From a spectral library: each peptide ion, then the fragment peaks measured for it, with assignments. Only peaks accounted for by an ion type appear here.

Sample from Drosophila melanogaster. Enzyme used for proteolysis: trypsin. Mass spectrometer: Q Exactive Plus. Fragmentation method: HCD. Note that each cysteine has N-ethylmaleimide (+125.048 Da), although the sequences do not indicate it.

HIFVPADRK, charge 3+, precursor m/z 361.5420
84.081 <45.7%> <imm. K-17>,
86.097 <100.0%> <imm. L/I>,
110.072 <41.5%> <imm. H>,
112.087 <9.6%> <imm. R-17>,
120.081 <49.0%> <imm. F>,
129.102 <69.5%> <y1-18>,
130.086 <14.1%> <y1-17>,
147.113 <25.5%> <y1>,
152.111 <7.8%> <y2^2>,
223.155 <25.9%> <a2>,
251.150 <24.5%> <b2>,
293.669 <56.7%> <y5^2>,
303.214 <9.8%> <y2>,
380.209 <50.1%> <b3-18>,
398.219 <53.6%> <b3>,
418.241 <12.1%> <y3>,
469.294 <5.8%> <a4>,
489.278 <34.1%> <y4>,
497.287 <25.9%> <b4>,
586.331 <56.1%> <y5>
ID confidence: 99%

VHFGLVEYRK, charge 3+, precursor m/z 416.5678
102.055 <30.9%> <imm. E>,
110.072 <62.7%> <imm. H>,
120.081 <54.2%> <imm. F>,
129.102 <50.2%> <y1-18>,
130.086 <13.9%> <y1-17>,
136.076 <37.3%> <imm. Y>,
147.113 <15.3%> <y1>,
201.123 <10.9%> <internal VE-28>,
205.097 <15.3%> <internal FG>,
209.140 <17.8%> <a2>,
229.118 <8.1%> <internal VE>,
233.642 <19.8%> <y3^2>,
237.135 <64.5%> <b2>,
285.134 <7.6%> <internal HF>,
289.158 <30.7%> <y4-18^2>,
298.162 <7.2%> <y4^2>,
318.181 <13.6%> <internal FGL>,
347.698 <11.0%> <y5^2>,
383.545 <82.2%> <y9^3>,
404.240 <7.0%> <y6^2>,
432.750 <15.9%> <y7^2>,
441.223 <21.9%> <b4>,
449.215 <8.4%> <internal EYR>,
455.240 <26.4%> <internal HFGL>,
466.277 <56.7%> <y3>,
506.285 <47.0%> <y8^2>,
526.314 <18.0%> <a5>,
554.309 <77.8%> <b5>,
577.310 <14.7%> <y4-18>,
595.320 <100.0%> <y4>,
653.377 <11.2%> <b6>,
694.387 <29.0%> <y5>,
807.469 <7.1%> <y6>,
864.491 <17.3%> <y7>
ID confidence: 99%

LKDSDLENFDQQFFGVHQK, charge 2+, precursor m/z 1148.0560
242.186 <12.0%> <b2>,
257.161 <10.0%> <y2-18>,
258.145 <16.5%> <y2-17>,
266.125 <17.7%> <internal HQ>,
275.171 <21.9%> <y2>,
318.093 <9.0%> <internal DSD>,
357.213 <13.1%> <b3>,
412.230 <84.4%> <y3>,
431.177 <8.2%> <internal DSDL>,
511.299 <10.4%> <y4>,
541.262 <8.0%> <b5-18>,
559.272 <47.4%> <b5>,
568.320 <45.6%> <y5>,
672.356 <19.9%> <b6>,
715.388 <35.2%> <y6>,
783.388 <5.2%> <b7-18>,
801.398 <30.8%> <b7>,
862.458 <31.4%> <y7>,
915.443 <13.6%> <b8>,
969.951 <14.9%> <y16^2>,
973.489 <8.4%> <y8-17>,
990.514 <16.4%> <y8>,
1010.979 <10.1%> <b17^2>,
1018.953 <6.2%> <y17-17^2>,
1027.463 <17.8%> <y17^2>,
1062.510 <15.8%> <b9>,
1066.493 <5.6%> <b18-17^2>,
1075.003 <21.0%> <b18^2>,
1091.512 <8.6%> <y18^2>,
1101.547 <17.1%> <y9-17>,
1118.574 <38.1%> <y9>,
1139.050 <44.2%> <prec-18^2>,
1139.546 <100.0%> <prec-17^2>,
1160.521 <5.5%> <b10-17>,
1177.537 <40.7%> <b10>,
1233.600 <39.8%> <y10>,
1305.599 <8.4%> <b11>,
1380.670 <27.0%> <y11>,
1433.651 <15.9%> <b12>,
1477.687 <11.0%> <y12-17>,
1494.713 <48.5%> <y12>,
1580.718 <11.2%> <b13>,
1605.743 <6.5%> <y13-18>,
1606.742 <7.4%> <y13-17>,
1623.758 <31.7%> <y13>,
1727.791 <18.6%> <b14>,
1736.838 <30.8%> <y14>,
1851.864 <6.6%> <y15>,
1883.882 <26.5%> <b16>,
2020.931 <16.0%> <b17>,
2053.930 <6.8%> <y17>
ID confidence: 99%

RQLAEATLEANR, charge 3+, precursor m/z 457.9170
101.072 <41.1%> <imm. Q>,
102.055 <49.6%> <imm. E>,
112.087 <20.6%> <imm. R-17>,
175.119 <84.2%> <y1>,
360.199 <48.0%> <y3>,
376.708 <16.2%> <b7-18^2>,
398.251 <16.2%> <b3>,
451.911 <20.6%> <prec-18^3>,
469.288 <20.7%> <b4>,
489.242 <100.0%> <y4>,
598.330 <52.3%> <b5>,
602.325 <49.8%> <y5>,
669.368 <45.2%> <b6>,
703.376 <20.1%> <y6>,
752.404 <28.5%> <b7-18>,
770.418 <32.7%> <b7>
ID confidence: 99%

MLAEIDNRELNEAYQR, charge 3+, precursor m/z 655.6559
136.076 <20.8%> <imm. Y>,
173.093 <2.2%> <internal AE-28>,
175.119 <10.0%> <y1>,
201.087 <2.7%> <internal AE>,
217.137 <51.3%> <a2>,
245.132 <15.7%> <b2>,
292.129 <10.4%> <internal YQ>,
314.171 <2.3%> <internal LAE>,
316.169 <6.6%> <b3>,
537.277 <4.1%> <y4>,
638.314 <2.9%> <y10-17^2>,
646.821 <22.5%> <y10^2>,
704.334 <11.8%> <y11^2>,
760.876 <24.3%> <y12^2>,
780.367 <2.2%> <y6>,
816.395 <2.2%> <y13-18^2>,
825.398 <23.7%> <y13^2>,
852.409 <4.2%> <y14-17^2>,
860.916 <100.0%> <y14^2>,
893.448 <2.4%> <y7>,
908.455 <2.5%> <y15-18^2>,
917.459 <22.4%> <y15^2>
ID confidence: 99%

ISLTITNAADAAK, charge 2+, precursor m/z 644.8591
129.102 <37.2%> <y1-18>,
130.086 <7.9%> <y1-17>,
147.113 <13.5%> <y1>,
173.129 <30.8%> <a2>,
183.113 <9.4%> <b2-18>,
187.144 <22.5%> <internal LT-28>,
197.129 <7.1%> <internal LT-18>,
201.124 <56.5%> <b2>,
215.139 <28.1%> <internal LT>,
218.150 <5.4%> <y2>,
284.160 <20.2%> <internal SLT-18>,
289.187 <12.4%> <y3>,
296.197 <33.1%> <b3-18>,
302.171 <12.8%> <internal SLT>,
397.245 <29.3%> <b4-18>,
404.214 <8.6%> <y4>,
415.256 <22.3%> <b4>,
475.253 <8.5%> <y5>,
479.254 <8.8%> <y10-18^2>,
535.795 <8.7%> <y11-18^2>,
546.288 <14.7%> <y6>,
579.312 <6.5%> <y12-18^2>,
635.852 <7.9%> <prec-18^2>,
660.330 <33.7%> <y7>,
761.379 <100.0%> <y8>,
874.462 <61.4%> <y9>,
975.512 <76.6%> <y10>,
1088.594 <28.7%> <y11>,
1175.630 <28.2%> <y12>
ID confidence: 99%